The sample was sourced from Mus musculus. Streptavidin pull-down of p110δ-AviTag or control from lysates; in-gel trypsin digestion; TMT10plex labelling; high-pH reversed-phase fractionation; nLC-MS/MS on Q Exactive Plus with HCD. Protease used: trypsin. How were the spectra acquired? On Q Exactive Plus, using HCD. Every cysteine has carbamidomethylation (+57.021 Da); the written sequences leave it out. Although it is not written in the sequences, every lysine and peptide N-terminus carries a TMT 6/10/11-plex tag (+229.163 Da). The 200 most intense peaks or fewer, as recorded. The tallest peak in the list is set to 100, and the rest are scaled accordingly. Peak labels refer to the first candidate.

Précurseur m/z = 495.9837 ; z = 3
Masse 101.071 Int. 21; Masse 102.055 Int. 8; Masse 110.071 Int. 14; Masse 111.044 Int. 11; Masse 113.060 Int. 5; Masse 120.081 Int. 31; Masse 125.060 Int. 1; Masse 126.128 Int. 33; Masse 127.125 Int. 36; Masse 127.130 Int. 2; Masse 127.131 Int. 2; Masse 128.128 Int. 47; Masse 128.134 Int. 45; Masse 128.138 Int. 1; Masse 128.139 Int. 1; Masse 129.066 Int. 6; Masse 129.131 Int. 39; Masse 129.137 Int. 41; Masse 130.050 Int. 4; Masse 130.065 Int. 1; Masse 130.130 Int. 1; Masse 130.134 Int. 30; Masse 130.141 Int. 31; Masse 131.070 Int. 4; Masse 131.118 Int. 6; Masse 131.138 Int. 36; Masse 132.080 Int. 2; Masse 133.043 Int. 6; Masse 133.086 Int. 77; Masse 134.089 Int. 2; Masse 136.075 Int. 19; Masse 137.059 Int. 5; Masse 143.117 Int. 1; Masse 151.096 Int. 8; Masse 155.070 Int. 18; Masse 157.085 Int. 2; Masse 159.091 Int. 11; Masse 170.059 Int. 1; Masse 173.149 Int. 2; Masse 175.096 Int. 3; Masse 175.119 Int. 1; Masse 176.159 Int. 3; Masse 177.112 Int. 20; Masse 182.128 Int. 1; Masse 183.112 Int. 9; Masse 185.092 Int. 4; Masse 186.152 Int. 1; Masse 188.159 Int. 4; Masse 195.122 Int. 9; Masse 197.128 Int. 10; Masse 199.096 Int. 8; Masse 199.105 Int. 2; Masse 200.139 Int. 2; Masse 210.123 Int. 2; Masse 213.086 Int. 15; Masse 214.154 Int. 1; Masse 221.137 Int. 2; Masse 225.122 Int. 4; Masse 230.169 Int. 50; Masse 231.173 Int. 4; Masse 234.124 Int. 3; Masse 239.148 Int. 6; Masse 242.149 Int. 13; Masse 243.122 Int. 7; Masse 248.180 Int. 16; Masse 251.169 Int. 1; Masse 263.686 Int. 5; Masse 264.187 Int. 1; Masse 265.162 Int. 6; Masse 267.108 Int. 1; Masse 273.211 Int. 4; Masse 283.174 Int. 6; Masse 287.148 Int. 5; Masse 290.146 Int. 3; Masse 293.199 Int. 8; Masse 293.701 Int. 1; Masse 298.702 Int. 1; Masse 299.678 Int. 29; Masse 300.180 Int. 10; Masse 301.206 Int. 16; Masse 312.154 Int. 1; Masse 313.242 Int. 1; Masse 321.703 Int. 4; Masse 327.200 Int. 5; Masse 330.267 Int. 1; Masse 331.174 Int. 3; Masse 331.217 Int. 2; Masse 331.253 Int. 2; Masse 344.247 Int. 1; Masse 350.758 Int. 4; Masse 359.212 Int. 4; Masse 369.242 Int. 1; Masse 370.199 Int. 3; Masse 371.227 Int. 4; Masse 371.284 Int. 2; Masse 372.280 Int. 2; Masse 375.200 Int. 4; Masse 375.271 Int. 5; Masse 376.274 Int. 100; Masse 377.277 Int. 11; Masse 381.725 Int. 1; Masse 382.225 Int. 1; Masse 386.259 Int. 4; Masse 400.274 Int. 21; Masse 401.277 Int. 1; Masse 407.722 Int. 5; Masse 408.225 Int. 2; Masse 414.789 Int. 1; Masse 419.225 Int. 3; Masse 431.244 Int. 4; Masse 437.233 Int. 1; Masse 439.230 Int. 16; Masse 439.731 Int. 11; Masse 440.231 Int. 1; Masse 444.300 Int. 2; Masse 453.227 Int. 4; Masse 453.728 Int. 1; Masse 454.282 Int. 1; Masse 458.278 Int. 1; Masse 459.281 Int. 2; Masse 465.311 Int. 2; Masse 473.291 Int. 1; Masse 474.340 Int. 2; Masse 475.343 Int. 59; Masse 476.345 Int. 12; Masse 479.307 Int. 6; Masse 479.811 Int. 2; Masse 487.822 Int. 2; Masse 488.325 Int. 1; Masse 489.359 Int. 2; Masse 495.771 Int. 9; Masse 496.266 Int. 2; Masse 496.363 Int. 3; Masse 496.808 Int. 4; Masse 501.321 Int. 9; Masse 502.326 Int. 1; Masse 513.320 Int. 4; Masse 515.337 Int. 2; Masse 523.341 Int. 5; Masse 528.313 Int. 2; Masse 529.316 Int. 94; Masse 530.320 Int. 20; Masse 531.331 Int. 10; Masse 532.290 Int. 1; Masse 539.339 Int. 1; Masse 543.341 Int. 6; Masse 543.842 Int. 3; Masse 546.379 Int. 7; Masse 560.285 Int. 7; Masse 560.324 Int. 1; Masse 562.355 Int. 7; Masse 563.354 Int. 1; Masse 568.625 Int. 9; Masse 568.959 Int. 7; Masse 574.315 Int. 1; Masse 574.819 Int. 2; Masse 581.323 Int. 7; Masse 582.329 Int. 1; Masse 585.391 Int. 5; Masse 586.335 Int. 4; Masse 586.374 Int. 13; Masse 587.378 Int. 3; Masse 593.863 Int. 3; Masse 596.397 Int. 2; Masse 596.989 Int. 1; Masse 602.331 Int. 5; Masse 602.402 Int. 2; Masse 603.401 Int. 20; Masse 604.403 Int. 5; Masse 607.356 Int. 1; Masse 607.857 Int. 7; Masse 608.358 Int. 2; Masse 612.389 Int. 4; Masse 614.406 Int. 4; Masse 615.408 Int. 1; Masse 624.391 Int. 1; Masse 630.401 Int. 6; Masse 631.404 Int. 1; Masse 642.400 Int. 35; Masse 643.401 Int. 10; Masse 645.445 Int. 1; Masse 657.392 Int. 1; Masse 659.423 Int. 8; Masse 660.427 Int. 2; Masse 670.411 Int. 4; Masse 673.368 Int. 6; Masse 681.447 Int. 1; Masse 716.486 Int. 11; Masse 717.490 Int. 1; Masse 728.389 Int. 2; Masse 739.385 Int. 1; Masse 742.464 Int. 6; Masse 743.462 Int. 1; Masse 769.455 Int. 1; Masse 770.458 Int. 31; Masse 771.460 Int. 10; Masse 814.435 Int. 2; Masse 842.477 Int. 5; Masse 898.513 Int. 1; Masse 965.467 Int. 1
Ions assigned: y1 +K 376.274, y2 +V 475.343, y3 +Q 603.401, y4 +L 716.486, b1 +A 301.206, b2 +V 400.274, b3 +E 529.316, b4 +L 642.400, b5 +Q 770.458, y3-H2O 585.391, y3-NH3 586.374, b4-H2O 624.391, a1 273.211, a2 372.280, a3 501.321, a4 614.406, a5 742.464, immonium Q 101.071, immonium E 102.055, intact tag 230.169, tag reporter 126.128, tag reporter 127.125, tag reporter 127.130, tag reporter 127.131, tag reporter 128.128, tag reporter 128.134, tag reporter 128.138, tag reporter 128.139, tag reporter 129.131, tag reporter 129.137, tag reporter 130.130, tag reporter 130.134, tag reporter 130.141, tag reporter 131.138, intact tag 13C 231.173, y1 13C 377.277, b2 13C 401.277, y2 13C 476.345, a3 13C 502.326, b3 13C 530.320, y3-NH3 13C 587.378, y3 13C 604.403, a4 13C 615.408, b4 13C 643.401, y4 13C 717.490, a5 13C 743.462, b5 13C 771.460
Ranking:
1. AVELQLQVK [secure]
Modified residues: only the fixed ones; Chemical formula: C62[13C]8H122N14[15N]2O18; Calculated mass: 1484.9332 Da; Matched intensity: 55%; Cleavages seen: 8 of 8; Source protein: RNA polymerase II-associated protein 3 (Rpap3, Q9D706); Organism: Mus musculus; Measured neutral mass: 1484.929 Da; Order not shown by the fragments: none